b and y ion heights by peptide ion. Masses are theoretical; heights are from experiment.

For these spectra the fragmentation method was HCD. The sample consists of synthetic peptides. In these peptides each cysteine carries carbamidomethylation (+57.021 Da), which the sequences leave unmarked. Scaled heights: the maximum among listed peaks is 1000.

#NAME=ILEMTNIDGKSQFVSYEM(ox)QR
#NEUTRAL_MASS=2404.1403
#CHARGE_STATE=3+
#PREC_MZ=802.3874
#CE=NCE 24
175.12 : 22 y1
227.18 : 484 b2
303.18 : 20 y2
356.22 : 365 b3
371.66 : 28 y5^2
415.18 : 49 y6^2
450.21 : 43 y3
464.71 : 72 y7^2
487.26 : 54 b4
538.25 : 26 y8^2
579.26 : 136 y4
588.31 : 45 b5
601.81 : 20 b11^2
665.84 : 57 b12^2
702.35 : 73 b6
709.84 : 26 y11^2
738.35 : 106 y12^2
739.37 : 94 b13^2
742.32 : 186 y5
788.91 : 57 b14^2
795.86 : 374 y13^2
815.43 : 91 b7
829.35 : 666 y6
832.42 : 40 b15^2
852.41 : 161 y14^2
909.43 : 367 y15^2
928.42 : 234 y7
930.46 : 61 b8
959.95 : 501 y16^2
1025.47 : 458 y17^2
1075.49 : 145 y8
1089.99 : 1000 y18^2
1146.54 : 147 y19^2
1202.61 : 29 b11
1203.55 : 27 y9
1290.58 : 64 y10
1330.67 : 44 b12
1477.74 : 28 b13

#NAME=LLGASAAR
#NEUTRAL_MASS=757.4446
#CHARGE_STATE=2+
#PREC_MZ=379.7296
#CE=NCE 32
175.12 : 96 y1
227.18 : 66 b2
246.16 : 14 y2
284.20 : 26 b3
317.19 : 19 y3
323.19 : 2 y7^2
404.23 : 76 y4
475.26 : 60 y5
532.28 : 1000 y6
645.37 : 180 y7

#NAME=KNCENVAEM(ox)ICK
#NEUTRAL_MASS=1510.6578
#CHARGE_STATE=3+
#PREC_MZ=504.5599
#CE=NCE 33
147.11 : 219 y1
243.15 : 61 b2
266.61 : 24 b4^2
307.14 : 757 y2
323.63 : 158 b5^2
373.17 : 112 b6^2
384.17 : 26 y6^2
403.18 : 109 b3
420.23 : 298 y3
532.22 : 289 b4
567.26 : 349 y4
646.26 : 1000 b5
696.31 : 786 y5
745.33 : 497 b6
767.34 : 851 y6
816.37 : 87 b7
866.41 : 33 y7
945.41 : 25 b8

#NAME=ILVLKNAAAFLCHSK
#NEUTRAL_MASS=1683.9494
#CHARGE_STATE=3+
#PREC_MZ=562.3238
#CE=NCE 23
147.11 : 16 y1
227.18 : 376 b2
234.14 : 43 y2
266.12 : 6 y4^2
322.66 : 48 y5^2
326.24 : 90 b3
371.20 : 24 y3
376.76 : 32 b7^2
396.20 : 156 y6^2
412.27 : 55 b8^2
431.72 : 100 y7^2
439.33 : 25 b4
447.79 : 57 b9^2
467.23 : 16 y8^2
502.75 : 6 y9^2
521.33 : 50 b10^2
531.23 : 154 y4
559.77 : 48 y10^2
567.42 : 5 b5
577.87 : 21 b11^2
623.82 : 133 y11^2
644.32 : 159 y5
680.36 : 285 y12^2
726.41 : 42 b13^2
729.90 : 1000 y13^2
752.50 : 32 b7
769.93 : 19 b14^2
786.44 : 201 y14^2
791.39 : 129 y6
823.54 : 52 b8
862.42 : 113 y7
894.58 : 93 b9
933.46 : 13 y8
1004.50 : 6 y9
1041.65 : 34 b10
1118.54 : 11 y10
1246.64 : 3 y11

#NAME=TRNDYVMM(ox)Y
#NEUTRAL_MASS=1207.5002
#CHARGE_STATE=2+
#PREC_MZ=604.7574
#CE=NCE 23
182.08 : 430 y1
329.12 : 593 y2
440.70 : 161 b7^2
460.16 : 403 y3
487.23 : 75 b4
514.22 : 197 b8^2
650.29 : 201 b5
749.36 : 721 b6
880.40 : 1000 b7
1027.43 : 317 b8

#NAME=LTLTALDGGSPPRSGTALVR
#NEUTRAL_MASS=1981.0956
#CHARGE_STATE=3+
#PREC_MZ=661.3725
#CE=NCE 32
175.12 : 230 y1
215.14 : 373 b2
274.19 : 21 y2
429.27 : 37 b4
500.31 : 33 b5
527.31 : 155 y10^2
570.83 : 45 y11^2
599.34 : 76 y12^2
627.85 : 897 y13^2
685.36 : 778 y14^2
741.90 : 884 y15^2
777.42 : 834 y16^2
798.42 : 32 b17^2
827.95 : 1000 y17^2
884.49 : 524 y18^2
935.01 : 151 y19^2